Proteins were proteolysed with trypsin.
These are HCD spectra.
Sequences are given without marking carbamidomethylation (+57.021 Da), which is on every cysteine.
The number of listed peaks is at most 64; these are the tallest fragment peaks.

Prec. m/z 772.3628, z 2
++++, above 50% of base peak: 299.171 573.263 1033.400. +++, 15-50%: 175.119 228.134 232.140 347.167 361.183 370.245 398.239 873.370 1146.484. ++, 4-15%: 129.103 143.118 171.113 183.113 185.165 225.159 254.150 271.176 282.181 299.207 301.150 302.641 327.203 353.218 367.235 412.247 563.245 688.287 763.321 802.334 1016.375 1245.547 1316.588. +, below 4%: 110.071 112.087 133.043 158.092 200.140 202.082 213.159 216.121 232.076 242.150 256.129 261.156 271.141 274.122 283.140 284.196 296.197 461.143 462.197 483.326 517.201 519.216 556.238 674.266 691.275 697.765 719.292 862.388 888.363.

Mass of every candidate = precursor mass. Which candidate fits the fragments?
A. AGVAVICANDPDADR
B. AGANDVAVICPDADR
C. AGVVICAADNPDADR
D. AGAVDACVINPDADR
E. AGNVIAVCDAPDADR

Best fit: A
The matched b and y ions number 14 for A, 3 for B, 8 for C, 5 for D and 3 for E.

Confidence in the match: very strong, 99%
Fragment assignments:
573.263,y5
299.171,b4
1033.400,y9
228.134,b3
1146.484,y10
361.183,y3
175.119,y1
873.370,y8
398.239,b5
370.245,a5
271.176,a4
1245.547,y11
802.334,y7
171.113,VA internal
1016.375,y9-NH3
327.203,GVAV internal
688.287,y6
143.118,VA-CO internal
1316.588,y12
185.165,VI-CO internal
461.143,CAND internal
284.196,AVI internal
133.043,Imm-C(cam)
556.238,y5-NH3
274.122,IC internal
200.140,a3
112.087,Imm-R-NH3
517.201,y9^2
158.092,y1-NH3
213.159,VI internal
232.076,CA internal